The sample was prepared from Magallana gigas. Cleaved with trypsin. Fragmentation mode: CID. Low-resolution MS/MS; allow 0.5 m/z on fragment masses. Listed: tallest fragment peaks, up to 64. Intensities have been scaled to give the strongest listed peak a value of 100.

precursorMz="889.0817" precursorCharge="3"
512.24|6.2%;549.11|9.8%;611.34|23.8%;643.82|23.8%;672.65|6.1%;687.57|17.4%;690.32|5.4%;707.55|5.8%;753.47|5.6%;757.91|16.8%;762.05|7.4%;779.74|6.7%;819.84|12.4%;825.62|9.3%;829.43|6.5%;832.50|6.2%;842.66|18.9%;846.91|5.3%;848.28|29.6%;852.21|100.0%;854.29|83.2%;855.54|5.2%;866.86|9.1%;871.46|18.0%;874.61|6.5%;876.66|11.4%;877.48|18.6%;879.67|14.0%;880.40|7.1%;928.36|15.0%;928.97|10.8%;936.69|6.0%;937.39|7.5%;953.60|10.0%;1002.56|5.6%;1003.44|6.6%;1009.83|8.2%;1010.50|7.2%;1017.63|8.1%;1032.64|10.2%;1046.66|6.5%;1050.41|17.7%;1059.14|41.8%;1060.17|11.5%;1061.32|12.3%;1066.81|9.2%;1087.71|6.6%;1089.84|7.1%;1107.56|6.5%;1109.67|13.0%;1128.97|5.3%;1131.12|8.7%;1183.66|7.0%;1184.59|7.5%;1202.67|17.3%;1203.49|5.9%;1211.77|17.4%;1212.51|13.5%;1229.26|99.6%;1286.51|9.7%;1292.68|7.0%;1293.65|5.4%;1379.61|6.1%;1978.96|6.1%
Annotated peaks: 829.43 y7; 1003.44 y8 +C(+71.04); 1286.51 y11 +PEG; 643.82 y11^2; 687.57 y12^2 +S; 779.74 y14^2 +GQ; 937.39 y17^2 +SNL; 1010.50 y18^2 +F; 1059.14 y19^2 +P; 1109.67 y20^2 +T; 549.11 b5; 880.40 b8 +PFS; 1107.56 b10 +NL; 1292.68 b12 +GQ; 1379.61 b13 +S; 690.32 b13^2; 1087.71 b20^2; 1211.77 b22^2 +TF; 953.60 b18-18^2; 1128.97 b21-18^2; 1202.67 b22-18^2; 928.36 y17-17^2 or y17-18^2; 1293.65 b12+i
Interpretation: ATFQTPFSNLGQSPEGC(+71.04)SSYTFPK 40% / none of these 60%